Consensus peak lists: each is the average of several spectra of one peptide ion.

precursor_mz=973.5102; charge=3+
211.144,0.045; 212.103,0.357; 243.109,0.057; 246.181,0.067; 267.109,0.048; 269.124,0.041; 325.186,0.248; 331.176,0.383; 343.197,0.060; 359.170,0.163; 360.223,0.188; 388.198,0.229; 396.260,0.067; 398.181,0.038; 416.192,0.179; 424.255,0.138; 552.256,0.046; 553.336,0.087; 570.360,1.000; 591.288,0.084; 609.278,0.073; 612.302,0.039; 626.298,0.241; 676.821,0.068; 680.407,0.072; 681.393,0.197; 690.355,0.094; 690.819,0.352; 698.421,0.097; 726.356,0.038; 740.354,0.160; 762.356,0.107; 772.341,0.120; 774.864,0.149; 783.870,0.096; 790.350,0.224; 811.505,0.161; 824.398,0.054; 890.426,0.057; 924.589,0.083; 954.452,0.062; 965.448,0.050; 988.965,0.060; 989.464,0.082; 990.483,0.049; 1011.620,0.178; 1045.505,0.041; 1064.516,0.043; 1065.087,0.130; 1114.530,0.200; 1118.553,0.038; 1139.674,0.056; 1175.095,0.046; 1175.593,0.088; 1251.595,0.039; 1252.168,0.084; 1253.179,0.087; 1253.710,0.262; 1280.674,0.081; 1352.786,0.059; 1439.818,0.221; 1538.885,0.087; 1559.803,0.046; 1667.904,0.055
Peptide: PGGFGPGGYPGGIHEVSVNQSLLQPLNVK
ID confidence: secure
Modifications: none
Elemental formula: C132H204N36O39
Calculated mass: 2917.5086 Da
Protein match: Keratin, type II cytoskeletal 2 epidermal (KRT2, P35908)
Taxon: Homo sapiens
Order taken from the database: P1-G3, P6-Y9, P10-I13, P25-L26, V28-K29
Peak annotations: internal PL = 211.144; b3 = 212.103; internal NQ = 243.109; y2 = 246.181; internal HE = 267.109; internal GPGG = 269.124; internal PLN = 325.186; a4 = 331.176; y3-NH3 = 343.197; b4 = 359.170; y3 = 360.223; a5 = 388.198; b5-H2O = 398.181; b5 = 416.192; internal PLNV = 424.255; b7-H2O = 552.256; y5-NH3 = 553.336; y5 = 570.360; internal PGGIHE = 591.288; b8-H2O = 609.278; b14²⁺ = 626.298; y6-NH3 = 681.393; b15²⁺ = 690.819; y6 = 698.421; b16²⁺ = 740.354; a9 = 762.356; b9-H2O = 772.341; b17-H2O²⁺ = 774.864; b17²⁺ = 783.870; b9 = 790.350; y7 = 811.505; b18-H2O²⁺ = 824.398; b19²⁺ = 890.426; y8 = 924.589; b20²⁺ = 954.452; b21-H2O²⁺ = 988.965; b21-NH3²⁺ = 989.464; y9 = 1011.620; b22-H2O²⁺ = 1045.505; y20²⁺ = 1065.087; b13 = 1114.530; y10 = 1139.674; b14 = 1251.595; y24²⁺ = 1252.168; y11 = 1253.710; y25²⁺ = 1280.674; y12 = 1352.786; y13 = 1439.818; y14 = 1538.885

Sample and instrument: This one is from Homo sapiens. How were the ions fragmented? By HCD.